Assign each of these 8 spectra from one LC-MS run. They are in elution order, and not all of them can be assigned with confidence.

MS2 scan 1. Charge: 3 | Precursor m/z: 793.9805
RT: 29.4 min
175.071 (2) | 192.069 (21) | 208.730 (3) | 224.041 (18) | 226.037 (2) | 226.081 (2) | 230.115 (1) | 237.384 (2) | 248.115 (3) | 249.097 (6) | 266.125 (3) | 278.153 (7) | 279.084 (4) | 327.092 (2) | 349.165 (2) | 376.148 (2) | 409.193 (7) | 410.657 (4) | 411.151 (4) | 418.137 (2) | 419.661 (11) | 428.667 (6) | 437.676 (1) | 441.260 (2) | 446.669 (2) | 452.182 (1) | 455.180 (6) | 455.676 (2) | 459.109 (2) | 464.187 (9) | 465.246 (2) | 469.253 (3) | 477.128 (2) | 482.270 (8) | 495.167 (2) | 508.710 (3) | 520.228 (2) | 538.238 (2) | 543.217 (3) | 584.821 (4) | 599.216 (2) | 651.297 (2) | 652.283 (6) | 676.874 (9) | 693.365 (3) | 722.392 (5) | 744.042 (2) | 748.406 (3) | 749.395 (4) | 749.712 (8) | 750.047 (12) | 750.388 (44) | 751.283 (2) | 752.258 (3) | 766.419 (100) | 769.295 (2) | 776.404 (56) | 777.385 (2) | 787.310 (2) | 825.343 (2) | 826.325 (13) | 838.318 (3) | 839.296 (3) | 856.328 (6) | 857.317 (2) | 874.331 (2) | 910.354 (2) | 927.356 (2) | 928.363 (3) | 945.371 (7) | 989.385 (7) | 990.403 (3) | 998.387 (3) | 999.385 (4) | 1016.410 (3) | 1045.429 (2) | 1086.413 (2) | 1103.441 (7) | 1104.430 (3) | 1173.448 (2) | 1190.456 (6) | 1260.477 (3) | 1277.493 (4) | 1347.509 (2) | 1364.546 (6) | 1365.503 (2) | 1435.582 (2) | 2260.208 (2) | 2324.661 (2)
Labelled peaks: 278.153 = y2 +MK, 409.193 = y3 +M, 538.238 = y4 +Q[Deamidated], 652.283 = y5 +N, 826.325 = y6 +C[Propionamide], 989.385 = y7 +Y, 1364.546 = y11, 1435.582 = y12 +A, 266.125 = b2 +QH, 599.216 = b5 +MDS, 787.310 = b7 +ST, 874.331 = b8 +S, 437.676 = b8^2, 945.371 = b9 +A, 1016.410 = b10 +A, 508.710 = b10^2, 1103.441 = b11 +S, 1190.456 = b12 +S, 1277.493 = b13 +S, 520.228 = y4-H2O, 1347.509 = y11-NH3, 248.115 = b2-H2O, 249.097 = b2-NH3, 495.167 = b4-NH3, 769.295 = b7-H2O, 856.328 = b8-H2O, 857.317 = b8-NH3, 428.667 = b8-H2O^2, 927.356 = b9-H2O, 928.363 = b9-NH3, 464.187 = b9-H2O^2, 998.387 = b10-H2O, 999.385 = b10-NH3, 1086.413 = b11-NH3, 543.217 = b11-H2O^2, 1173.448 = b12-NH3, 1260.477 = b13-NH3, 230.115 = internal SAA, 376.148 = internal SSSN, 418.137 = internal C[Propionamide]NQ[Deamidated]
Best hit: QHMDSSTSAASSSNYC[Propionamide]NQ[Deamidated]MMK, probable; alternatively QHMDSSTSAASSSNYC[Propionamide]N[Deamidated]QMMK, outside chance
The site of the modification is ambiguous.
Matched intensity: 29% | Backbone bonds with an ion: 15 of 20 | Protein: Ribonuclease pancreatic (RNASE1, P61823) | Residues: 37-57 | Taxon: Bos taurus

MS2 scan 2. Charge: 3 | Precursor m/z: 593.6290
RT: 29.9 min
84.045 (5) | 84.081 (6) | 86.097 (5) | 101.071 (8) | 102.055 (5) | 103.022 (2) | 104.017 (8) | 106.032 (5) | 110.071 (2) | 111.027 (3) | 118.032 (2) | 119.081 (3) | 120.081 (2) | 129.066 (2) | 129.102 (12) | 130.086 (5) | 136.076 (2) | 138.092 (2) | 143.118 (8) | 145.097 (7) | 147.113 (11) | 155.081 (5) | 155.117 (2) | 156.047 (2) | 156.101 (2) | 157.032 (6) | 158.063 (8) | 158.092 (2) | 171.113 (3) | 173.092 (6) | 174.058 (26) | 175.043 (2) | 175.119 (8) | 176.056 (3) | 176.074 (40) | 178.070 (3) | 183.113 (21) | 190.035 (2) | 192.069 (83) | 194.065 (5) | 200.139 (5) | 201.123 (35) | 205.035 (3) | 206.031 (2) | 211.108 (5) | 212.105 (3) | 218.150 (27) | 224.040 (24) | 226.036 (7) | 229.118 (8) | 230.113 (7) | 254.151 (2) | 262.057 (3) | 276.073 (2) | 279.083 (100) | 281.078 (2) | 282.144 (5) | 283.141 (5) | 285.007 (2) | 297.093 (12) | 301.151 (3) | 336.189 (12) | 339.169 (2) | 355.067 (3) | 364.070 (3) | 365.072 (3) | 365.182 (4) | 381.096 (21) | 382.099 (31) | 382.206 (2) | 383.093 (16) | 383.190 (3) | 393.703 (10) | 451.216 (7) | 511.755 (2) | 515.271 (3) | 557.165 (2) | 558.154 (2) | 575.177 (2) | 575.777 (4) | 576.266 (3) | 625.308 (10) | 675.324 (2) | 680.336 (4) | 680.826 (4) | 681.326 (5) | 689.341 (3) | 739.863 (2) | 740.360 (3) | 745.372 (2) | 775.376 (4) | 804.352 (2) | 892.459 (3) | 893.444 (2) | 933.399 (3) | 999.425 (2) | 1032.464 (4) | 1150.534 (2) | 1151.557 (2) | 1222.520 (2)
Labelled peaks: 147.113 = y1 +K, 218.150 = y2 +A, 892.459 = y7, 575.777 = y9^2 +EE, 625.308 = y10^2 +V, 689.341 = y11^2 +Q, 739.863 = y12^2 +T, 775.376 = y13^2 +A, 229.118 = b2 +EV, 129.102 = y1-H2O, 130.086 = y1-NH3, 200.139 = y2-H2O, 680.336 = y11-H2O^2, 680.826 = y11-NH3^2, 211.108 = b2-H2O, 282.144 = b3-H2O, 383.190 = b4-H2O, 102.055 = a1, 201.123 = a2, 84.045 = immonium E-H2O, 84.081 = immonium K-NH3, 101.071 = immonium Q, 120.081 = immonium F, 681.326 = y11-NH3^2 iso1, 740.360 = y12^2 iso1
Best hit: EVATQVEEFRQQDAK selected as M+1, secure
Matched intensity: 23% | Backbone bonds with an ion: 8 of 14 | Protein: DNA-directed RNA polymerase, mitochondrial (Polrmt, Q8BKF1) | Residues: 929-943 | Taxon: Mus musculus

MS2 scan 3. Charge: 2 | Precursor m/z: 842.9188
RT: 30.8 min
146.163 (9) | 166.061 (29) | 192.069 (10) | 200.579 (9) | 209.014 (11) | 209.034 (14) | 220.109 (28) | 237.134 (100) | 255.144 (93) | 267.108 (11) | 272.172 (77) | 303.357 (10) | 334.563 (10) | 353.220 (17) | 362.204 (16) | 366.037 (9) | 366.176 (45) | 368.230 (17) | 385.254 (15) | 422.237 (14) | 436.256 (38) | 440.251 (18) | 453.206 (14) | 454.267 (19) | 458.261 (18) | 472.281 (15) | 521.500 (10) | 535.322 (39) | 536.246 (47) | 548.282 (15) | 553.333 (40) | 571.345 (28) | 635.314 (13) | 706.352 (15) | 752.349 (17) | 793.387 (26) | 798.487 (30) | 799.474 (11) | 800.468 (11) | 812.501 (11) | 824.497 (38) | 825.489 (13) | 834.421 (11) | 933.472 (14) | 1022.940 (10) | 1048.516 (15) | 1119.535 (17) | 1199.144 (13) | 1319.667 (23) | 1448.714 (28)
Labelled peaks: 362.204 = y3 +SQK, 536.246 = y4 +C[Propionamide], 635.314 = y5 +V, 706.352 = y6 +A, 834.421 = y7 +Q, 933.472 = y8 +V, 1048.516 = y9 +D, 1119.535 = y10 +A, 1319.667 = y12 +SL, 1448.714 = y13 +E, 793.387 = y14^2 +H, 237.134 = b2 +VH, 366.176 = b3 +E, 453.206 = b4 +S, 752.349 = b7 +LAD, 548.282 = b5-H2O
Best hit: VHESLADVQAVC[Propionamide]SQK, secure
Matched intensity: 36% | Backbone bonds with an ion: 12 of 14 | Protein: Ribonuclease pancreatic (RNASE1, P61823) | Residues: 73-87 | Taxon: Bos taurus

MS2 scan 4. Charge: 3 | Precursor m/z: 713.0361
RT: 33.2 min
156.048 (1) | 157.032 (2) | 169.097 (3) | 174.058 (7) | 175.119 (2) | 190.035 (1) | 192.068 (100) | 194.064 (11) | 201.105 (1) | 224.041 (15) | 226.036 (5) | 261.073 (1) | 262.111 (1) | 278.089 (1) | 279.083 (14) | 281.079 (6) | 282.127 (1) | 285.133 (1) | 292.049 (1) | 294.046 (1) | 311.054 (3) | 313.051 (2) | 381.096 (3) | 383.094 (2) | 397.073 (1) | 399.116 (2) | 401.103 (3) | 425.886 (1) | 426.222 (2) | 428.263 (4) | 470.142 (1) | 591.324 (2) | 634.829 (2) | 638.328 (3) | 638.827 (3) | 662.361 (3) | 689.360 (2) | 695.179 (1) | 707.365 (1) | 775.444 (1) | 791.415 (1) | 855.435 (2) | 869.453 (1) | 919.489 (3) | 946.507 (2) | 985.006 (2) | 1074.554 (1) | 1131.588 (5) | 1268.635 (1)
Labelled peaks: 175.119 = y1 +R, 428.263 = y4 +PGV, 591.324 = y5 +Y, 662.361 = y6 +A, 775.444 = y7 +L, 946.507 = y9 +GN, 1131.588 = y11 +GQ, 1268.635 = y12 +H, 634.829 = y12^2, 919.489 = y17^2, 985.006 = y18^2 +M, 689.360 = y19^3 +P, 169.097 = b2 +AP, 869.453 = b8, 282.127 = b3-H2O, 638.328 = b6-H2O, 426.222 = b8-H2O^2, 707.365 = prec-NH3^3
Best hit: APMKEVNVHGQGNLAYPGVR, secure
Matched intensity: 17% | Backbone bonds with an ion: 11 of 19

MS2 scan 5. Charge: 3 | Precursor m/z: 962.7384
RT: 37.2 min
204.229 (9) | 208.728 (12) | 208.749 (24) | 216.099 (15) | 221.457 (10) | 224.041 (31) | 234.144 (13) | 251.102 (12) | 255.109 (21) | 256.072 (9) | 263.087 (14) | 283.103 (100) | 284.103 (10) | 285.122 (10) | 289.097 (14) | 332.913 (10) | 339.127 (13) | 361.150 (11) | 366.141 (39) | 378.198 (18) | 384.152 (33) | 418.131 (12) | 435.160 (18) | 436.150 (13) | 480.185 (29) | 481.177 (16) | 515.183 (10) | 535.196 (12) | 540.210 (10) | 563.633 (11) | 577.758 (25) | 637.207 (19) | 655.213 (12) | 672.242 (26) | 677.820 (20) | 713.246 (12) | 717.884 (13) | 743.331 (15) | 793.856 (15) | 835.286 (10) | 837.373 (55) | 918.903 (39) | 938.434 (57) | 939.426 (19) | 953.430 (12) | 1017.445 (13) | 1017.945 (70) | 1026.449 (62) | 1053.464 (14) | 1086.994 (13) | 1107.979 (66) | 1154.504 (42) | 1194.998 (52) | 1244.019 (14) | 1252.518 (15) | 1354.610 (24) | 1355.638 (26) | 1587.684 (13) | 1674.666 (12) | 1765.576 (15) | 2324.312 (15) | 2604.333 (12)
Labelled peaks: 234.144 = y2 +SK, 378.198 = y4 +GS, 938.434 = y8, 1053.464 = y9 +D, 1154.504 = y10 +T, 577.758 = y10^2, 1354.610 = y12 +SI, 677.820 = y12^2, 743.331 = y13^2 +M, 793.856 = y14^2 +T, 837.373 = y15^2 +S, 918.903 = y16^2 +Y, 1026.449 = y18^2 +QS, 1107.979 = y19^2 +Y, 1194.998 = y20^2 +C[Propionamide], 283.103 = b3 +N[Ammonia-loss]GQ, 384.152 = b4 +T, 672.242 = b6 +NC[Propionamide], 953.430 = y17-H2O^2, 1017.445 = y18-H2O^2, 1017.945 = y18-NH3^2, 366.141 = b4-H2O, 480.185 = b5-H2O, 655.213 = b6-NH3, 255.109 = a3, 216.099 = internal TN, 251.102 = internal SY, 289.097 = internal NC[Propionamide]
Best hit: N[Ammonia-loss]GQTNC[Propionamide]YQSYSTMSITDC[Propionamide]RETGSSK, uncertain; alternatively NGQ[Ammonia-loss]TNC[Propionamide]YQSYSTMSITDC[Propionamide]RETGSSK, outside chance
The site of the modification is ambiguous.

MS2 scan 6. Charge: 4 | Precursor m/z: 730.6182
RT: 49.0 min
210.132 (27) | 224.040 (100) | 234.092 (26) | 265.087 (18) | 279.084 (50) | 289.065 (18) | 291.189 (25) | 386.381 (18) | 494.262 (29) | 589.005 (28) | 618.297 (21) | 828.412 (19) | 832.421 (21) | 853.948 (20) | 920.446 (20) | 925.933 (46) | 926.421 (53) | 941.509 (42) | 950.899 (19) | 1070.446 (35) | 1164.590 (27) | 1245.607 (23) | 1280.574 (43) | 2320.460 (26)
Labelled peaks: 494.262 = y4, 1070.446 = y9, 1280.574 = y11 +PI, 925.933 = y16^2, 618.297 = b5, 828.412 = b7 +LP, 941.509 = b8 +I, 234.092 = a2
Best hit: SC[Propionamide]KDLLPIKPESEKPISENMDAFEK, probable
Matched intensity: 34% | Backbone bonds with an ion: 7 of 24 | Protein: Prolyl endopeptidase-like (Prepl, Q8C167) | Residues: 69-93 | Taxon: Mus musculus

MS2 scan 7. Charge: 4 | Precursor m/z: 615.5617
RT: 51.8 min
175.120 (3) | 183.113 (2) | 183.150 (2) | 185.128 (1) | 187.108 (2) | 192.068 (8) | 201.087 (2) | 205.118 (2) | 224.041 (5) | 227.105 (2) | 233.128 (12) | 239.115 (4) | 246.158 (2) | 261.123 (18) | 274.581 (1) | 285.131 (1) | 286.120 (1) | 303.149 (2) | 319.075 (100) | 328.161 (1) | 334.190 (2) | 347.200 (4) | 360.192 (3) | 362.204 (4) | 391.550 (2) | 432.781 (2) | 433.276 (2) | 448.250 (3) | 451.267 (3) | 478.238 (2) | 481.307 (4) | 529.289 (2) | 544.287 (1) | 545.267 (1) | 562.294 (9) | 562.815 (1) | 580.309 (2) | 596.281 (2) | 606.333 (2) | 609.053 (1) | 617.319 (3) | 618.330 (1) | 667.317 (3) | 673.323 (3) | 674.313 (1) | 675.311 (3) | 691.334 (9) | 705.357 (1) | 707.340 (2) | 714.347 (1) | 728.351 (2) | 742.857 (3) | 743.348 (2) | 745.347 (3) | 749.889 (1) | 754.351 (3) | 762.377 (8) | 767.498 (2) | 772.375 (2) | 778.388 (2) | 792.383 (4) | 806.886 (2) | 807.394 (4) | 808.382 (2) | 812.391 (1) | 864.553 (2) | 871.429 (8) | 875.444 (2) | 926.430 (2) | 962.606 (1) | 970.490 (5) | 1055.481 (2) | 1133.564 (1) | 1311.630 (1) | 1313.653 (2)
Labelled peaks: 175.120 = y1 +R, 246.158 = y2 +A, 347.200 = y3 +T, 448.250 = y4 +T, 562.294 = y5 +N, 691.334 = y6 +E, 762.377 = y7 +A, 875.444 = y8 +L, 239.115 = b2 +HT, 451.267 = b4 +LV, 580.309 = b5 +E, 812.391 = b7 +TM, 926.430 = b8 +N, 1055.481 = b9 +E, 707.340 = b12^2 +KTE, 742.857 = b13^2 +A, 792.383 = b14^2 +V, 544.287 = y5-H2O, 545.267 = y5-NH3, 673.323 = y6-H2O, 674.313 = y6-NH3, 745.347 = y7-NH3, 334.190 = b3-H2O, 1133.564 = b21-H2O^2, 675.311 = y6-NH3 iso1
Best hit: HTLVETMNEKTEAVLAENTTAR selected as M+1, secure
Matched intensity: 25% | Backbone bonds with an ion: 16 of 21 | Protein: Proliferation marker protein Ki-67 (Mki67, E9PVX6) | Residues: 822-843 | Taxon: Mus musculus

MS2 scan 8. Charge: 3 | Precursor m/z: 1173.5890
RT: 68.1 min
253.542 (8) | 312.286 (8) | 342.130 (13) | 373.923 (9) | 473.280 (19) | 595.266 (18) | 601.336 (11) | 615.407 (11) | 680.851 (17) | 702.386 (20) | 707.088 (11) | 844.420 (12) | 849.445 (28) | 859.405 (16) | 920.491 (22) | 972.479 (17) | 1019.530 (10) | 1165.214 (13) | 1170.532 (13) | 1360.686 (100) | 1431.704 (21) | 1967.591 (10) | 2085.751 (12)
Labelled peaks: 473.280 = y4, 601.336 = y5 +Q, 702.386 = y6 +T, 849.445 = y7 +F, 920.491 = y8 +A, 1360.686 = y12, 680.851 = y12^2, 1431.704 = y13 +A, 859.405 = b7, 972.479 = b8 +I, 342.130 = internal PED
Best hit: ELGMIEWIYLDP[Oxidation]EGPVDLAPEDVAFTQGLQR selected as M+1, uncertain; alternatively ELGMIEWIYLDPEGP[Oxidation]VDLAPEDVAFTQGLQR selected as M+1, uncertain
The site of the modification is ambiguous.
Protein: RIKEN cDNA 2410002F23 gene (2410002F23Rik, Q3TE80) | Residues: 127-157 | Taxon: Mus musculus

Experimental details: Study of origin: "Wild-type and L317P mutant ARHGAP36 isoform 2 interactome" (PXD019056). The sample was sourced from Mus musculus. NIH-3T3 cells expressing LAP-tagged ARHGAP36 (24 h post-transduction) lysed; anti-GFP capture, PreScission elution, S-protein agarose purification; on-bead DTT/acrylamide reduction-alkylation and Trypsin/LysC digestion; nanoLC-MS/MS (Q Exactive HF-X or Orbitrap Fusion), Byonic search, spectral counting. Conditions of this sample: strain: NIH-3T3; material: fibroblast cells; treatment: retroviral transduction of ARHGAP36-LAP; time: 24 hours after transduction; medium: DMEM with 10% calf serum; extract: LAP tandem affinity purification (anti-GFP and S-protein beads), on-bead digest. Digestion was done with trypsin.